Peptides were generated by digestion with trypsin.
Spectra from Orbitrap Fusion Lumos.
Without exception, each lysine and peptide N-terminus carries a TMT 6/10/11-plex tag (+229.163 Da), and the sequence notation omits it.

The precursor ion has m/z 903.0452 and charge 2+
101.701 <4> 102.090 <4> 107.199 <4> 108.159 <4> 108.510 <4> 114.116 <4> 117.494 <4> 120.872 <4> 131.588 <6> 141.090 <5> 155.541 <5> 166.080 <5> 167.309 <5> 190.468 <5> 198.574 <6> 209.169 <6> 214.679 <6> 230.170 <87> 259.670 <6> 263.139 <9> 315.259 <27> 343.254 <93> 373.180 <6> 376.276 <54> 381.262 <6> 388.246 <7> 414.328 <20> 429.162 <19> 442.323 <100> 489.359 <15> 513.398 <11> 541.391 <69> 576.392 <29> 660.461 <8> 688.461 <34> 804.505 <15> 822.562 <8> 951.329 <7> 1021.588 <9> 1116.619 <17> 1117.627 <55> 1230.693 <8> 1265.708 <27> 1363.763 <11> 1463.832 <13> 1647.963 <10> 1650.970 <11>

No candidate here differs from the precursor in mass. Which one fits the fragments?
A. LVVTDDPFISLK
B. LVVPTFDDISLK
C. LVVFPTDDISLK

LVVFPTDDISLK, option C.

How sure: almost certain, 99%
What each peak is:
376.276: y1
489.359: y2
576.392: y3
804.505: y5
1117.627: y8
1363.763: y10
343.254: b1
442.323: b2
541.391: b3
688.461: b4
1116.619: b8
315.259: a1
414.328: a2
513.398: a3
660.461: a4
429.162: internal PTDD
230.170: tag ion